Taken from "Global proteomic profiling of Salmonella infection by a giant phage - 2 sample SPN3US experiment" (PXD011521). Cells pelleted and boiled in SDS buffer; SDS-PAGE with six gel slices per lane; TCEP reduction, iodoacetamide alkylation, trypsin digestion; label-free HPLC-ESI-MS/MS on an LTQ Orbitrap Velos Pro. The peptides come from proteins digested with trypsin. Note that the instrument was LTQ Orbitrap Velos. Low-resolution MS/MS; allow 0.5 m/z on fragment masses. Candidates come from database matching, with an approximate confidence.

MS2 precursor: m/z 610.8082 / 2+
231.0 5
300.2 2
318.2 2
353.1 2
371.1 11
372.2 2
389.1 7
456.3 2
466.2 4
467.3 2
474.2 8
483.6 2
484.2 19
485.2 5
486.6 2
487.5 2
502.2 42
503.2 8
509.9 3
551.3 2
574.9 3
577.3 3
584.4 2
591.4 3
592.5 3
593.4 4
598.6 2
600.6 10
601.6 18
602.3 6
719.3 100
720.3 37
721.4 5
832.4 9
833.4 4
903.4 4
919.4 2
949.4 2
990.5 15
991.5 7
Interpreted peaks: 719.3 = y6; 832.4 = y7; 903.4 = y8; 990.5 = y9; 231.0 = b2; 389.1 = b4; 502.2 = b5; 371.1 = b4-18; 484.2 = b5-18; 474.2 = a5; 601.6 = parent-18^2+; 372.2 = b4-18 M+1; 485.2 = b5-18 M+1; 503.2 = b5 M+1; 720.3 = y6 M+1; 833.4 = y7 M+1; 991.5 = y9 M+1
Top hit: SE[+14.0157]SAIPAEQFK
Conf.: 90%
PTMs: methylation on E2
Molecular formula: C54H85N13O19
Intensity explained: 81%
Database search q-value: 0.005
Residues the ladder does not order: S1-E2, P6-K11